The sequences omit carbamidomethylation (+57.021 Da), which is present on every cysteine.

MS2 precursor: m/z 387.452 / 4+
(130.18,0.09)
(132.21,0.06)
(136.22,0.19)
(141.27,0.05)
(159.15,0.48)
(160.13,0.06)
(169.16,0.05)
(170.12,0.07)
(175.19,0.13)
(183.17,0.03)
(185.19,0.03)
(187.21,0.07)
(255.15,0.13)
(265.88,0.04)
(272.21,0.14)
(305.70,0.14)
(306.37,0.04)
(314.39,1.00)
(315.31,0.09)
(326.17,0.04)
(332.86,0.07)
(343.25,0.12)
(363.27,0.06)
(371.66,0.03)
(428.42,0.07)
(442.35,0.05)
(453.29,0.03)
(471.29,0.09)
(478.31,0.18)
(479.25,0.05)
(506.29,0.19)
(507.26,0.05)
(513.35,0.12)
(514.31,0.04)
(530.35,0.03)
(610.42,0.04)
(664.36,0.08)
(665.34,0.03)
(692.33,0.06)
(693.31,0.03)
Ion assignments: imm Y at 136.22, imm W at 159.15, y1 at 175.19, b2-NH3 at 255.15, b2 at 272.21, y5(2+) at 314.39, b3-NH3 at 326.17, b3 at 343.25, y6(2+) at 371.66, y7(2+) at 428.42, y3-NH3 at 442.35, a4 or y11(3+) at 478.31, b4 at 506.29, b4 iso1 at 507.26, y4-NH3 at 513.35, y4-NH3 iso1 at 514.31, y4 at 530.35, y5-NH3 at 610.42, a5 at 664.36, b5 at 692.33, b5 iso1 at 693.31
ID: DRAYWLDPAQRR
Confidence in the match: firm
Mods: none
Molecular formula: C68H103N23O19
Intensity explained: 74%
Backbone bonds with an ion: 8 of 11
Measured neutral mass: 1545.779 Da

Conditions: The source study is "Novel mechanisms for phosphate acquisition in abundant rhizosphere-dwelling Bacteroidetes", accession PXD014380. Sample: Flavobacterium sp. 316. The proteins were cleaved with trypsin. Instrument used: Orbitrap Fusion ETD. The fragment scans are low resolution (about ±0.5 m/z).